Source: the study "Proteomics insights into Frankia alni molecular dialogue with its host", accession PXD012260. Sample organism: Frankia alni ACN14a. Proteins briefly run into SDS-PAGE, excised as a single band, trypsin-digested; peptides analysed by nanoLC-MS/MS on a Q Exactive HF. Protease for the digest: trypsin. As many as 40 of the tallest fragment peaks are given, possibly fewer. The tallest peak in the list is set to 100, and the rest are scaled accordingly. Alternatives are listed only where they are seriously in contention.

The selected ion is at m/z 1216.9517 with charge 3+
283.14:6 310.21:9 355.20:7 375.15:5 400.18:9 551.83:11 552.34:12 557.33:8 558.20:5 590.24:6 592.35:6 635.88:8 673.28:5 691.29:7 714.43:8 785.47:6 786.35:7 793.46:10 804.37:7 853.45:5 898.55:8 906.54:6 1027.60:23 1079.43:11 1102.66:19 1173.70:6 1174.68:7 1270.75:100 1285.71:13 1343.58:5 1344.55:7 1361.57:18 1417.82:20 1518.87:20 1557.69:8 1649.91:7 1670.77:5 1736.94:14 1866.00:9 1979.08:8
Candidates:
#1 NTTTGDTLC(+57.02)DPNAPVILESMTFPAPVIHVAIEPK	secure
Chemical formula: C161H258N40O52S2 | Mass error: +3.2 ppm | Explained intensity: 82% | Backbone bonds with an ion: 18 of 33 | Source protein: Elongation factor G (fusA, Q0RRS4) | Protein positions: 385-418 | Species: Frankia alni | Precursor neutral mass: 3647.833 Da | Residues the ladder does not order: N1-D6, C9-D10, P11-A13, P14-V15, P25-V26, H28-V29, A30-K34
Ions assigned:
283.14 6 internal PNA
310.21 9 internal PVI
355.20 7 y3-18
375.15 5 internal TTGD
400.18 9 b4-18
551.83 11 y10^2
552.34 12 internal PVILE
557.33 8 y5
558.20 5 ?
590.24 6 b6
592.35 6 internal PNAPVI
635.88 8 y12^2
673.28 5 b7-18
691.29 7 b7
714.43 8 ?
785.47 6 ?
786.35 7 ?
793.46 10 y7
804.37 7 b8
853.45 5 ?
898.55 8 ?
906.54 6 y8
1027.60 23 ?
1079.43 11 b10
1102.66 19 y10
1173.70 6 y11
1174.68 7 ?
1270.75 100 y12
1285.71 13 y24^2
1343.58 5 ?
1344.55 7 ?
1361.57 18 b13
1417.82 20 y13
1518.87 20 y14
1557.69 8 b15
1649.91 7 y15
1670.77 5 b16
1736.94 14 y16
1866.00 9 y17
1979.08 8 y18